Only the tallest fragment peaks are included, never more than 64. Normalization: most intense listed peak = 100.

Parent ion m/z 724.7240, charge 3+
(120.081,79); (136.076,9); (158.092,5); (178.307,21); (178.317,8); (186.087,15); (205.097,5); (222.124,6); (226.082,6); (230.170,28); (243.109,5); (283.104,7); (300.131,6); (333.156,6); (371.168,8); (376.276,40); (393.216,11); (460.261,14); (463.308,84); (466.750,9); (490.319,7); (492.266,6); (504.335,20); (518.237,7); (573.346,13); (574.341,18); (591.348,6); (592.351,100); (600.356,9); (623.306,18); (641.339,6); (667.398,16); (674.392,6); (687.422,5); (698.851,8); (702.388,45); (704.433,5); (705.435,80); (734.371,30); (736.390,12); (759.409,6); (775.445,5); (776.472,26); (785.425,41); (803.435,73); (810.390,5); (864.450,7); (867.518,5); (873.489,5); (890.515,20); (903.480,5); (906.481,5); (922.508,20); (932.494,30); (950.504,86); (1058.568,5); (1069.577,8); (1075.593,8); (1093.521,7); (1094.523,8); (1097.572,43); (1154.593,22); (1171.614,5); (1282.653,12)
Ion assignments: y1 +K(+229.16) 376.276, y2 +S 463.308, y3 +E 592.351, y4 +L 705.435, y5 +A 776.472, y6 +N 890.515, y8 +GQ 1075.593, b2 +(+229.16)-TE 460.261, b3 +L 573.346, b4 +E 702.388, b5 +T 803.435, b6 +F 950.504, b7 +F 1097.572, b8 +G 1154.593, b9 +Q 1282.653, y3-18 574.341, y4-18 687.422, y6-17 873.489, y8-17 1058.568, b5-18 785.425, b6-18 932.494, a4 674.392, a5 775.445, a6 922.508, a7 1069.577, internal-GQ-28 158.092, internal-GQ 186.087, internal-FG 205.097, internal-QN 243.109, internal-GQN 300.131, internal-FGQ 333.156, internal-GQNA 371.168, imm F 120.081, whole tag 230.170
Rank 1: (+229.16)-TELETFFGQNALESK(+229.16)
Probability correct: 0.99
Modified residues: a TMT 6/10/11-plex tag on the N-terminus and a TMT 6/10/11-plex tag on K15
Formula: C92[13C]8H156N20[15N]2O31
Calculated mass: 2171.1516 Da
Mass error: -0.7 ppm
Cleavages seen: 13 of 14
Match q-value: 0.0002

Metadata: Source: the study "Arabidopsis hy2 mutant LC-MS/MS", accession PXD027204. This one is from Arabidopsis thaliana. Sample details: strain: Col-4; material: seedlings; genotype: wild type; medium: half-strength Murashige and Skoog, 1% sucrose, agar; fraction: 5. The digestion used trypsin. Setup: Orbitrap Fusion Lumos, HCD.